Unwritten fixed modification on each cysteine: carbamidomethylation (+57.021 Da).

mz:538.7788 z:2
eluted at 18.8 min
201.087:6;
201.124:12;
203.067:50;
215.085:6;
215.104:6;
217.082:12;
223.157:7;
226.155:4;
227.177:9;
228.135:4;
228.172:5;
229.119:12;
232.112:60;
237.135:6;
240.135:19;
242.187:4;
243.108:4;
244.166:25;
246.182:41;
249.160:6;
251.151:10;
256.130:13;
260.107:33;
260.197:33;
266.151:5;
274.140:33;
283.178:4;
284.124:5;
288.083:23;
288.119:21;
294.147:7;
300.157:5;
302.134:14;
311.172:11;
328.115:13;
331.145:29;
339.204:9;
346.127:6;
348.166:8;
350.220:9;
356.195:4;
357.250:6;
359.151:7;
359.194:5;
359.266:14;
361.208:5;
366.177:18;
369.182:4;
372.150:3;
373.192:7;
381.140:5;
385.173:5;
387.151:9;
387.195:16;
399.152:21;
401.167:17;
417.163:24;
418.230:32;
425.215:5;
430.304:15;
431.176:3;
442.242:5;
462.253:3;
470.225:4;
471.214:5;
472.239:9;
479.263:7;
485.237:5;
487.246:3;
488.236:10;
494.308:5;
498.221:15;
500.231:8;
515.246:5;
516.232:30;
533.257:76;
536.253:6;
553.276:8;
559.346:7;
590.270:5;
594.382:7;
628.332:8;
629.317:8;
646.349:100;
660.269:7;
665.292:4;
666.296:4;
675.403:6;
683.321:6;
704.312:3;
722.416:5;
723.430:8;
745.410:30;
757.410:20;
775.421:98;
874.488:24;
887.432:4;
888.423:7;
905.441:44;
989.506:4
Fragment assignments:
260.197  y(2)
359.266  y(3)
430.304  y(4)
559.346  y(5)
775.421  y(7)
874.488  y(8)
203.067  b(2)
302.134  b(3)
431.176  b(4)
242.187  y(2)-H2O
757.410  y(7)-H2O
284.124  b(3)-H2O
274.140  a(3)
288.119  int. SEA
300.157  int. EAV
328.115  int. ESE-H2O
346.127  int. ESE
417.163  int. ESEA
Top candidate: SDVESEAVIK, very high, 99%
PTMs: none
Formula: C45H77N11O19
Theoretical neutral mass: 1075.5397 Da
Matched intensity: 27%
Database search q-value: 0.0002
Protein: Arylphorin-like (LOC113516215, A0ABM3N0F0)
Organism: Galleria mellonella
Order not fixed by the main ion series: S1-D2, I9-K10

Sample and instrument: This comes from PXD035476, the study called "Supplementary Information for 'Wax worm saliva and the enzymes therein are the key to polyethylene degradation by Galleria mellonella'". Species of origin: Galleria mellonella. Digested with trypsin. Note that the instrument was Q Exactive HF.